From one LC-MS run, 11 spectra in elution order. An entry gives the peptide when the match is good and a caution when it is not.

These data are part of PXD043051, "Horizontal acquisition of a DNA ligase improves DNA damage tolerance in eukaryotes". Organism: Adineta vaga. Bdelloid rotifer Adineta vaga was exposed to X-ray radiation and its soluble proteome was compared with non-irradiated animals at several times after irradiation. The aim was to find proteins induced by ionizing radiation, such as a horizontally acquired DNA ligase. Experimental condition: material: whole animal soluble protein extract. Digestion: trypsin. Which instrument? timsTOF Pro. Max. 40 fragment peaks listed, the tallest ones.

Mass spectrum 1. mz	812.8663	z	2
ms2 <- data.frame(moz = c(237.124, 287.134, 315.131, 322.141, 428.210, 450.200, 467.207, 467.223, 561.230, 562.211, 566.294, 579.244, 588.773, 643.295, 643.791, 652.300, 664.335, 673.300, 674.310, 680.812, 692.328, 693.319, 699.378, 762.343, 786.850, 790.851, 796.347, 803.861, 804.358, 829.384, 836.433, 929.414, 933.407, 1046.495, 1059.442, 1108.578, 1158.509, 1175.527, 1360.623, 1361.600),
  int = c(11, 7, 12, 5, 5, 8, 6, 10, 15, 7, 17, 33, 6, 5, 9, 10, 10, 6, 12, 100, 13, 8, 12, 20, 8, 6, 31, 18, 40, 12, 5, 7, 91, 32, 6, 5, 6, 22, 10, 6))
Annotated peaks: none
Sequence: unknown

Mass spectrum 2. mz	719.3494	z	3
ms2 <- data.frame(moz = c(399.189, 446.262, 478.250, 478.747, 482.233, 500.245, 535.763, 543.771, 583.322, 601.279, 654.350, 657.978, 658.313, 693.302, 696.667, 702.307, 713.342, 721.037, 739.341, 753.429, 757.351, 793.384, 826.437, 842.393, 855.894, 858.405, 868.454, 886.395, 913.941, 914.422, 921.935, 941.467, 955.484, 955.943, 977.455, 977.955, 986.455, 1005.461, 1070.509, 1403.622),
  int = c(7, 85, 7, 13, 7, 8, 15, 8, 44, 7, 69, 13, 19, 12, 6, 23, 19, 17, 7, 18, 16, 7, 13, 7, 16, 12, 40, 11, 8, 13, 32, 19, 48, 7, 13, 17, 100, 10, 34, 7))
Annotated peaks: y4 = 446.262; y5 = 583.322; y6 = 654.350; y7 = 753.429; y8 = 868.454; y9 = 955.484; y9++ = 478.250; b10++ = 601.279; b12 = 1403.622; b12++ = 702.307; b15++ = 855.894; b18++ = 1005.461; b12-H2O++ = 693.302; precursor-H2O+++ = 713.342
Sequence: T[-18.0106]IEKERADEM[+15.9949]SDVAHPTTK
How sure: doubtful, 15%
Not ruled out: TIEKERAD[-18.0106]EM[+15.9949]SDVAHPTTK - doubtful, 5%; TIE[-18.0106]KERADEM[+15.9949]SDVAHPTTK - doubtful, 5%; TIEKE[-18.0106]RADEM[+15.9949]SDVAHPTTK - doubtful, 5%

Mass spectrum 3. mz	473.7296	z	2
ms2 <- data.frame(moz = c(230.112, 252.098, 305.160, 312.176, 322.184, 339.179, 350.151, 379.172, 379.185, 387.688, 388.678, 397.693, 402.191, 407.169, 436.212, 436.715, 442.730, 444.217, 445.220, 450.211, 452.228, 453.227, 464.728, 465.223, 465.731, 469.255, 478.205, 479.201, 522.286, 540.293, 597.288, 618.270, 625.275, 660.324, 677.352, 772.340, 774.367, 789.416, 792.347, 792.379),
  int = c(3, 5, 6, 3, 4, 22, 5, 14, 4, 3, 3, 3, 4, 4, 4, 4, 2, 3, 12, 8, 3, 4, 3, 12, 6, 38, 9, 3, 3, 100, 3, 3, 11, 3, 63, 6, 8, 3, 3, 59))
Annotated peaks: y2 = 322.184; y3 = 469.255; y4 = 540.293; y5 = 677.352; y5++ = 339.179; y6 = 792.379; y7++ = 445.220; b4 = 407.169; b5 = 478.205; b6 = 625.275; b7 = 772.340; y2-NH3 = 305.160; y3-NH3 = 452.228; y4-H2O = 522.286; y5-NH3 = 660.324; y6-H2O = 774.367; y6-H2O++ = 387.688; y7-H2O++ = 436.212; b3-H2O = 252.098; a4 = 379.172; a5 = 450.211; precursor-H2O++ = 464.728; y7-H2O++ iso1 = 436.715
Sequence: GPDHAFFR
How sure: confident, 99%
Not ruled out: none close
Theoretical neutral mass: 945.4457 Da

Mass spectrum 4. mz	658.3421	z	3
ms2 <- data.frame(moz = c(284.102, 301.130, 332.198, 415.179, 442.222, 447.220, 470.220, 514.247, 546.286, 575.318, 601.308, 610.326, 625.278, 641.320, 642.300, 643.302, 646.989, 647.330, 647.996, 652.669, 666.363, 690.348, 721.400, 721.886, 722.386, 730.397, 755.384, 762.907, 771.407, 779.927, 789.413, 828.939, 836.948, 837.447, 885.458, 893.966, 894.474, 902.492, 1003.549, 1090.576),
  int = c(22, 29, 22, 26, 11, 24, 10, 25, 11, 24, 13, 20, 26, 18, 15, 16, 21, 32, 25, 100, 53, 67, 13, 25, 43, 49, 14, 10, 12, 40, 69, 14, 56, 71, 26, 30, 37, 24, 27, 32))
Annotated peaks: y4 = 447.220; y5 = 575.318; y6 = 690.348; y7 = 789.413; y8 = 902.492; y9 = 1003.549; y10 = 1090.576; y12++ = 666.363; y14++ = 779.927; y15++ = 836.948; y16++ = 893.966; b2 = 301.130; b5 = 642.300; b6 = 755.384; y7-H2O = 771.407; y11-NH3++ = 601.308; b2-NH3 = 284.102; b5-NH3 = 625.278; precursor-NH3+++ = 652.669; y15++ iso1 = 837.447; y16++ iso1 = 894.474
Sequence: WNNLNLQSTLVDKN[+0.9840]GQK
How sure: fairly confident, 95%
Not ruled out: none close
Theoretical neutral mass: 1972.0014 Da

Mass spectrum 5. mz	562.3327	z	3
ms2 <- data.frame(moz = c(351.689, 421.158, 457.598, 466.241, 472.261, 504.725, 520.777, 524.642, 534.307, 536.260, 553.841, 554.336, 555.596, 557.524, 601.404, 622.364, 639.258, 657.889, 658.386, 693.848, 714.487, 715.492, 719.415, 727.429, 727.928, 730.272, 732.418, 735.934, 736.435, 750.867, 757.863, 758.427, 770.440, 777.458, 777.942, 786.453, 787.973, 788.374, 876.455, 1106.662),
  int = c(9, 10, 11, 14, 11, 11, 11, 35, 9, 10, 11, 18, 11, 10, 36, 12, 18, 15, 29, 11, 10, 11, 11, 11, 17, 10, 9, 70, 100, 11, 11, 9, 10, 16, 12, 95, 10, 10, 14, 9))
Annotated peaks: none
Sequence: not identified

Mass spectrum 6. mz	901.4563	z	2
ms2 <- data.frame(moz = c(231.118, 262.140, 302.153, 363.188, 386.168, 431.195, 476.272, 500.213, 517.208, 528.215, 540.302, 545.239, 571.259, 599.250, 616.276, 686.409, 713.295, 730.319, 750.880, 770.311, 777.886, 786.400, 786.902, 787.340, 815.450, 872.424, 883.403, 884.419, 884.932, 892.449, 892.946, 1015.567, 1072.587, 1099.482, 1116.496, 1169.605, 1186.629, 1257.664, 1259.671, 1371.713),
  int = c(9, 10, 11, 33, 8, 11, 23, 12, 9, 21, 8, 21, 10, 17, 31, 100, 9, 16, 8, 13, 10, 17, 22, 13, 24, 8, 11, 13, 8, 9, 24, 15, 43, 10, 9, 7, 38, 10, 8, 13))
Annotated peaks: none
Sequence: unassigned

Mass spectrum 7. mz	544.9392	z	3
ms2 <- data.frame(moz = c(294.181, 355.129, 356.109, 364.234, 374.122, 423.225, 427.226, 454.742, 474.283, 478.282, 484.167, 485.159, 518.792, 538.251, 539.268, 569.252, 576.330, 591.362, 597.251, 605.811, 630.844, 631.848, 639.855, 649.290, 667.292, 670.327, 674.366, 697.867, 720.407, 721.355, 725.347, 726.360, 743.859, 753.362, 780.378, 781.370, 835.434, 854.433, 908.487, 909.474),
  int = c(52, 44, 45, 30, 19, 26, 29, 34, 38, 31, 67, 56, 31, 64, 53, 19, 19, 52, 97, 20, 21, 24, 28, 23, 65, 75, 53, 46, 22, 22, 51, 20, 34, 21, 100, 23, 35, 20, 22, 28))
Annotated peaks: y2 = 294.181; y3 = 423.225; y4 = 538.251; y5 = 667.292; y6 = 780.378; y7 = 908.487; y7++ = 454.742; y8++ = 518.792; y10++ = 630.844; b4 = 484.167; b5 = 597.251; b6 = 725.347; b7++ = 427.226; b10++ = 605.811; b11++ = 670.327; b12++ = 743.859; y5-H2O = 649.290; b3-H2O = 355.129; b3-NH3 = 356.109; b7-H2O = 835.434; precursor-NH3+++ = 539.268; EDE internal = 374.122
Sequence: QEDE[-18.0106]LKKLEDEFK
How sure: tentative, 60%
Not ruled out: QED[-18.0106]ELKKLEDEFK - doubtful, 10%; QE[-18.0106]DELKKLEDEFK - doubtful, 10%

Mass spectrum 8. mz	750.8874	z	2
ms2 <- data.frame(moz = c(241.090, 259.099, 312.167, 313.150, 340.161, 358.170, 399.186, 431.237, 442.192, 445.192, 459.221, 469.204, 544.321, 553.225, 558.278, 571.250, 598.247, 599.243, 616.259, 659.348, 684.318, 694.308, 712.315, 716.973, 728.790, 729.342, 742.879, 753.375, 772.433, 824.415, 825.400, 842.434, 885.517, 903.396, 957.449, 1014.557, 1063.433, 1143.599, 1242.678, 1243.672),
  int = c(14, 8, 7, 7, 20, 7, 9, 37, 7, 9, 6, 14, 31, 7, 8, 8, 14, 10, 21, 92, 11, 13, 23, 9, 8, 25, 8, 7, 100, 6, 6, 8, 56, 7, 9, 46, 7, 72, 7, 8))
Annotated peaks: none
Sequence: none found

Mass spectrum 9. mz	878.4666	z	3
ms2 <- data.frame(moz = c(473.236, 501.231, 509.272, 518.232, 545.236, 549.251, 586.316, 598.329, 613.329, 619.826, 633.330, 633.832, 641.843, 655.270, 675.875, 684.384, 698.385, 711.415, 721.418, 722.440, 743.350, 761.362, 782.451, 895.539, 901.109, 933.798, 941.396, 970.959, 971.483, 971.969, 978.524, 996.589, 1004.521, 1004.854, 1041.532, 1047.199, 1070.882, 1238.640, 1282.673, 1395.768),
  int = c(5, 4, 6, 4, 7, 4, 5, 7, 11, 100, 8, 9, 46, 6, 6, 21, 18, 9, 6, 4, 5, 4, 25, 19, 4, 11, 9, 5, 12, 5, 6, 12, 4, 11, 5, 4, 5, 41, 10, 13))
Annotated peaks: y4 = 509.272; y6 = 721.418; y8 = 978.524; y10 = 1238.640; y10++ = 619.826; b5 = 598.329; b6 = 711.415; b7 = 782.451; b8 = 895.539; b9 = 996.589; b11++ = 613.329; b12 = 1282.673; b12++ = 641.843; b13 = 1395.768; b13++ = 698.385; b12-NH3++ = 633.330; PYQE internal = 518.232; b12-NH3++ iso1 = 633.832
Sequence: [+27.9949]-KLNVDLALTNDGIPYQEVINTFK
How sure: tentative, 45%
Not ruled out: K[+27.9949]LNVDLALTNDGIPYQEVINTFK - doubtful, 15%

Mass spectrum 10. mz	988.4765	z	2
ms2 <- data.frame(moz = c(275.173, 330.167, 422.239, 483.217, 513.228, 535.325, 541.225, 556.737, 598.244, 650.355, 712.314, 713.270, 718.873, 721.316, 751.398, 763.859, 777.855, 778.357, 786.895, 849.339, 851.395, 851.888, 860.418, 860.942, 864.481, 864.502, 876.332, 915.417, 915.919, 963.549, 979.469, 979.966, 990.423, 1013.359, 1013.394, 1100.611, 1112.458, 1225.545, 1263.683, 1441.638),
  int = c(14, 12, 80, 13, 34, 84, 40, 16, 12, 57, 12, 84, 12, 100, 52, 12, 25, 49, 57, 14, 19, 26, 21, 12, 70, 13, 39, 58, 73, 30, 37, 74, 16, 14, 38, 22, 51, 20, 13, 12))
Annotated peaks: y2 = 275.173; y3 = 422.239; y4 = 535.325; y5 = 650.355; y6 = 751.398; y7 = 864.481; y8 = 963.549; y9 = 1100.611; y10 = 1263.683; y13++ = 786.895; y14++ = 860.418; b4 = 541.225; b5 = 598.244; b6 = 713.270; b7 = 876.332; b8 = 1013.394; b9 = 1112.458; b9++ = 556.737; b10 = 1225.545; b12 = 1441.638; b12++ = 721.316; b13++ = 777.855; b14++ = 851.395; b15++ = 915.417; b12-H2O++ = 712.314; a4 = 513.228; precursor-H2O++ = 979.469; precursor-NH3++ = 979.966; LTD internal = 330.167; b15++ iso1 = 915.919
Sequence: C[+39.9949]IFHGDYHVLTDIFQK
How sure: leaning, 75%
Not ruled out: none close

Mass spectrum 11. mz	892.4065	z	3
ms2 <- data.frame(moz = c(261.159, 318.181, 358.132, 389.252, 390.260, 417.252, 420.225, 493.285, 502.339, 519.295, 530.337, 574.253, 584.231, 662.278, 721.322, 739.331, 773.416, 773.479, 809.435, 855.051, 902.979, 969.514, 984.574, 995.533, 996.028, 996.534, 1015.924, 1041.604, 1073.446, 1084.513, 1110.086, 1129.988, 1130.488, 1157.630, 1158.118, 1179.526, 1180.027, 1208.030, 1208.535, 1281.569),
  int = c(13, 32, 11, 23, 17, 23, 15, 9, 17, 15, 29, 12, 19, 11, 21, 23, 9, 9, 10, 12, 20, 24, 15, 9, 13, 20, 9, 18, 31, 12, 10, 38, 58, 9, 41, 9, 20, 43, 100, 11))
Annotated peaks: none
Sequence: unassigned